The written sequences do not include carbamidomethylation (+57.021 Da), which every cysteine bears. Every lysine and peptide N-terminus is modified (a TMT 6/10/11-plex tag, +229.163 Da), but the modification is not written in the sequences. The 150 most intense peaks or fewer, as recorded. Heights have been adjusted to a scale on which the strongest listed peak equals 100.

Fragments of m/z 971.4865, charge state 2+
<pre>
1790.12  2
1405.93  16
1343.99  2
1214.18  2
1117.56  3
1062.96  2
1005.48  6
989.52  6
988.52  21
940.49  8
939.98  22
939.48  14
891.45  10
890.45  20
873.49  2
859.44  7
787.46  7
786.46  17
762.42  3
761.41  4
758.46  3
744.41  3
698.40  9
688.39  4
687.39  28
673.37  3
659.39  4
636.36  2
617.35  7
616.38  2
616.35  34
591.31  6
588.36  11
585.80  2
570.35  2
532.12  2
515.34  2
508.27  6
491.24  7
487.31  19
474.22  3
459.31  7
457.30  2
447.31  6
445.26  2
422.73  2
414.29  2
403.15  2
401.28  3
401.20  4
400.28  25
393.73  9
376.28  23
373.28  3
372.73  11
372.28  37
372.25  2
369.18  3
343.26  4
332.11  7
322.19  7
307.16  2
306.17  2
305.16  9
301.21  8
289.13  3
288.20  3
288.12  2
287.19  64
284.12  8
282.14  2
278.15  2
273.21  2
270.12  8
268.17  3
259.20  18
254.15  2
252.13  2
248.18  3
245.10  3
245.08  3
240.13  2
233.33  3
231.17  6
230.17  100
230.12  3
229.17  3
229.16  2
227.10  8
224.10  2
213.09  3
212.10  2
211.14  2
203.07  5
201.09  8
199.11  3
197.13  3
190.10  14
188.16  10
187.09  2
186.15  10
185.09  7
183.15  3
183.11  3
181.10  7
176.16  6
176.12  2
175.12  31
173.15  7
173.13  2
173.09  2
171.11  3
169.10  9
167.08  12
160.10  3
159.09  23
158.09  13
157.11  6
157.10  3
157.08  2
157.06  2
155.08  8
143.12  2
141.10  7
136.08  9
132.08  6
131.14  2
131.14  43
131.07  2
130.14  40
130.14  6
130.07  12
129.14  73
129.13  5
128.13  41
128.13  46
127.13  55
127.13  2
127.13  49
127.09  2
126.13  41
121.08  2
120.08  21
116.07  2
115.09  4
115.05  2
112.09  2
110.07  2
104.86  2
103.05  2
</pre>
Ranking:
1. GISEAVSDEAVM(+15.99)WFR 99%
Elemental formula: C83[13C]4H133N20[15N]O27S
Calculated mass: 1940.9505 Da
Precursor error: +4.1 ppm
Bond coverage: 12 of 14
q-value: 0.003
Source protein: Light harvesting protein (Lhcf59, R1BTM8)
Protein positions: 53-67
Residues the ladder does not order: A10-M12
Peak assignments:
mz,ion
112.09,immonium R-NH3
120.08,immonium F
121.08,immonium F 13C
126.13,reporter
127.13,reporter
127.13,reporter
127.13,reporter
128.13,reporter
128.13,reporter
129.13,reporter
129.14,reporter
130.14,reporter
130.14,reporter
131.14,reporter
131.14,reporter
143.12,internal AV-CO
157.11,y1-H2O
158.09,y1-NH3
159.09,immonium W
160.10,immonium W 13C
171.11,internal AV
173.09,internal EA-CO
175.12,y1
176.12,y1 13C
201.09,internal EA
203.07,internal SD
230.17,tag ion
231.17,tag ion 13C
245.08,internal DE
259.20,a1
287.19,b1
288.12,internal SEA
288.20,b1 13C
305.16,y2-NH3
322.19,y2
332.11,internal SDE
372.28,a2
373.28,a2 13C
400.28,b2
401.20,internal ISEA
401.28,b2 13C
403.15,internal SDEA
459.31,a3
487.31,b3
491.24,y3-NH3
508.27,y3
588.36,a4
591.31,y4-CH4SO
616.35,b4
617.35,b4 13C
659.39,a5
687.39,b5
688.39,b5 13C
758.46,a6
761.41,y6-CH4SO
762.42,y6-CH4SO 13C
786.46,b6
787.46,b6 13C
873.49,b7
890.45,y7-CH4SO
891.45,y7-CH4SO 13C
939.48,precursor-CH4SO++
939.98,precursor-CH4SO++ 13C
940.49,precursor-CH4SO++ 13C2
988.52,b8
989.52,b8 13C
1005.48,y8-CH4SO
1117.56,b9

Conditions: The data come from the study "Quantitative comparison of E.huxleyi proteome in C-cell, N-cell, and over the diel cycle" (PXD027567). The biological source of the sample is Emiliania huxleyi. Protease for the digest: trypsin. Spectra were acquired by HCD fragmentation; the instrument was Q Exactive HF.